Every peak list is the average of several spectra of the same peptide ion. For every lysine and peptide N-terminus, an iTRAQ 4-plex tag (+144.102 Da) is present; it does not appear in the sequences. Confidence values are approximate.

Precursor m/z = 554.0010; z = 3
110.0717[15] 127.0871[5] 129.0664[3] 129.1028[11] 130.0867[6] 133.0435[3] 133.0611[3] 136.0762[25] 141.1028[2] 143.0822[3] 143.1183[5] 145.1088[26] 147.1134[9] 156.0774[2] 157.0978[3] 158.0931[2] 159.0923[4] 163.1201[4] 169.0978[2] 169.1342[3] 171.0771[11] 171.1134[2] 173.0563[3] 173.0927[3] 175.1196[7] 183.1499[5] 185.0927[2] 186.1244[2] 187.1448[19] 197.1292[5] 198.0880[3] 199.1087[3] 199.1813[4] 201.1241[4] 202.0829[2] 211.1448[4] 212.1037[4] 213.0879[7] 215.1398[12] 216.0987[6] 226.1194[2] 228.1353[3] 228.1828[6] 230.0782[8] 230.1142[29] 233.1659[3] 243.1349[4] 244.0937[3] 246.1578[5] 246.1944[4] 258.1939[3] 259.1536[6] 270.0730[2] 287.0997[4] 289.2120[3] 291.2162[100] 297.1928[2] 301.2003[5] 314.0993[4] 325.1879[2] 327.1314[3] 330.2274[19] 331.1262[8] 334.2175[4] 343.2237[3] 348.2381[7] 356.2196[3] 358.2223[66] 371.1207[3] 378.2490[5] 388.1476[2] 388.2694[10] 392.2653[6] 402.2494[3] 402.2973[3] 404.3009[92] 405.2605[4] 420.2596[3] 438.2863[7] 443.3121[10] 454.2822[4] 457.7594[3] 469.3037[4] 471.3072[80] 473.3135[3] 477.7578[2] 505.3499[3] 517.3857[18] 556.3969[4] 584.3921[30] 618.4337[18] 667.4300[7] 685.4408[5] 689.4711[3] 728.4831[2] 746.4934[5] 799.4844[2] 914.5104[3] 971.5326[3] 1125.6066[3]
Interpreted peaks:
m/z 291.2162: y1 +K
m/z 404.3009: y2 +L
m/z 517.3857: y3 +I
m/z 618.4337: y4 +T
m/z 689.4711: y5 +A
m/z 746.4934: y6 +G
m/z 259.1536: b2 +GG
m/z 358.2223: b3 +V
m/z 471.3072: b4 +I
m/z 584.3921: b5 +I
m/z 685.4408: b6 +T
m/z 799.4844: b7 +N
m/z 914.5104: b8 +D
m/z 971.5326: b9 +G
m/z 728.4831: y6-H2O
m/z 667.4300: b6-H2O
m/z 1125.6066: b11-H2O
m/z 330.2274: a3
m/z 443.3121: a4
m/z 556.3969: a5
m/z 129.0664: internal-GA
m/z 129.1028: internal-GV-CO
m/z 157.0978: internal-GV
m/z 173.0563: internal-DG
m/z 173.0927: internal-AT
m/z 187.1448: internal-IT-CO
m/z 197.1292: internal-IT-H2O
m/z 198.0880: internal-TN-H2O
m/z 202.0829: internal-ND-CO
m/z 212.1037: internal-GAT-H2O
m/z 215.1398: internal-IT
m/z 216.0987: internal-TN
m/z 230.0782: internal-ND
m/z 230.1142: internal-GAT
m/z 244.0937: internal-DGA
m/z 287.0997: internal-NDG
m/z 331.1262: internal-TND
m/z 388.1476: internal-TNDG
m/z 145.1088: tag ion
Rank 1: GGVIITNDGATILK [very strong]
PTMs: only the fixed ones; Formula: C68[13C]6H130N18[15N]2O22; Matched intensity: 69%; Cleavages seen: 12 of 13

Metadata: The sample was sourced from Plasmodium falciparum. Fragmentation: HCD.